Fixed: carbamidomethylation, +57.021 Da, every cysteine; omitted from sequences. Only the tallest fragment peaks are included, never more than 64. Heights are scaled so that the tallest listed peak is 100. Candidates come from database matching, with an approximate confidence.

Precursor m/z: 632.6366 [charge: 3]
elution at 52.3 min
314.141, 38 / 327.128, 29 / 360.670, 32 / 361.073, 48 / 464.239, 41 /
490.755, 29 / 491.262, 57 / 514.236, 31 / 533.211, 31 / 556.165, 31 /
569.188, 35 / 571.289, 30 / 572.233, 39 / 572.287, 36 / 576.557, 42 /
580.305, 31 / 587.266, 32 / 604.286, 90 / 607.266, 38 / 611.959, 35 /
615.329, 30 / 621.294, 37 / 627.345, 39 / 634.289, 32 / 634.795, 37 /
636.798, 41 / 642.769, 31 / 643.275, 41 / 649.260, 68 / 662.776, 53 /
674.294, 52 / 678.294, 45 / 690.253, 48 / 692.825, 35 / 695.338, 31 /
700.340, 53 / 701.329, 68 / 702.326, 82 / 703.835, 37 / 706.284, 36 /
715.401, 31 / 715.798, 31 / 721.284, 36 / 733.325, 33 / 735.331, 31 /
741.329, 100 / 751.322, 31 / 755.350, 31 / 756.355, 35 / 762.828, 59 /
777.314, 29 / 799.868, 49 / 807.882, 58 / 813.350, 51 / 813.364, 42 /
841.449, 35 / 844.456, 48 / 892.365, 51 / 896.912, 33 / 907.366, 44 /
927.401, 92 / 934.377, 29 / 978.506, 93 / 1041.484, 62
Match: N[Ammonia-loss]ALNVEMYHEIMHALK (prob. 35%)
Measured neutral mass: 1894.888 Da
Ion assignments:
841.449,y7
978.506,y8
571.289,y9^2
701.329,y11^2
807.882,y13^2
607.266,b6-NH3

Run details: The sample: organism: Macaca fascicularis; material: sperm. Digestion protease: trypsin. Recorded on timsTOF Pro.